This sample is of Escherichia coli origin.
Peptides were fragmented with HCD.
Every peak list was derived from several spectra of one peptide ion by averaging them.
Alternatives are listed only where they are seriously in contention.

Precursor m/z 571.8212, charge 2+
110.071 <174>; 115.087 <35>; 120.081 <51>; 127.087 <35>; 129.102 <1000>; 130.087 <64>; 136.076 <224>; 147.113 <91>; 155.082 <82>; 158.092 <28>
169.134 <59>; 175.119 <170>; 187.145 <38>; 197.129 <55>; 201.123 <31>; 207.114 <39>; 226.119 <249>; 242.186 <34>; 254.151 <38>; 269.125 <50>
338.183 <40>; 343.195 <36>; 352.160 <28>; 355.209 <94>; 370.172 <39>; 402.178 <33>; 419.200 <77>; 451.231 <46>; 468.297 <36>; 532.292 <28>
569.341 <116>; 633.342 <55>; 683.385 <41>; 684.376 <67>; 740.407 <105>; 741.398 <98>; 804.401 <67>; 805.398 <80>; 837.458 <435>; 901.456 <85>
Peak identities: 175.119: y1 +R, 532.292: y4 +LPM(+15.99), 633.342: y5 +T, 804.401: y7 +GN, 901.456: y8 +P, 451.231: y8++, 242.186: b2 +IK, 158.092: y1-NH3, 355.209: y3-CH4SO, 402.178: y3-NH3, 468.297: y4-CH4SO, 569.341: y5-CH4SO, 683.385: y6-CH4SO, 740.407: y7-CH4SO, 837.458: y8-CH4SO, 741.398: y7-CH4SO 13C
Leading candidate: IKPGNTLPM(+15.99)R, 0.85
Chemical formula: C49H87N15O14S | Share of listed intensity explained: 35% | Backbone bonds with an ion: 5 of 9 | From protein: Large ribosomal subunit protein uL2 (rplB, P60422) | Protein positions: 124-133 | Taxon: Escherichia coli